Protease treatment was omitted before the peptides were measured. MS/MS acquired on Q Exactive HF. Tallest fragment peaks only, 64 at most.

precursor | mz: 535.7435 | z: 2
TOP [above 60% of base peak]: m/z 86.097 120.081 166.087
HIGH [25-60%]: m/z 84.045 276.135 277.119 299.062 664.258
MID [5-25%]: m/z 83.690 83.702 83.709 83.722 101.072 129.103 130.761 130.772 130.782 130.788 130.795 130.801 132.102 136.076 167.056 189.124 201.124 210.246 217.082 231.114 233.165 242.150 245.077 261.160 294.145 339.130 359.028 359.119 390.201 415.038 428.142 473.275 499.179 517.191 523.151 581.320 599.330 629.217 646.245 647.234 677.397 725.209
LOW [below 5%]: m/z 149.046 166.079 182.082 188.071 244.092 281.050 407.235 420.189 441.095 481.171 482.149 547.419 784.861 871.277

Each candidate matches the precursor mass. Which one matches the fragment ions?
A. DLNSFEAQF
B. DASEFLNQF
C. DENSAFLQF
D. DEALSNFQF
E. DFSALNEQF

Pick C, DENSAFLQF. The number of matched b and y ions is 2 for A, 2 for B, 7 for C, 3 for D and 2 for E.

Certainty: almost certain, 99%
Fragment assignments:
- Imm-E-18, 84.05
- Imm-L/I, 86.10
- Imm-Q, 101.07
- Imm-F, 120.08
- y1, 166.09
- a2, 217.08
- internal FL-28, 233.17
- internal LQ, 242.15
- internal EN, 244.09
- b2, 245.08
- internal FL, 261.16
- y2-18, 276.14
- y2-17, 277.12
- y2, 294.15
- b3, 359.12
- y3-17, 390.20
- y3, 407.24
- internal NSAF, 420.19
- b4-18, 428.14
- b5-18, 499.18
- b5, 517.19
- b6-18, 646.25
- b6-17, 647.23
- b6, 664.26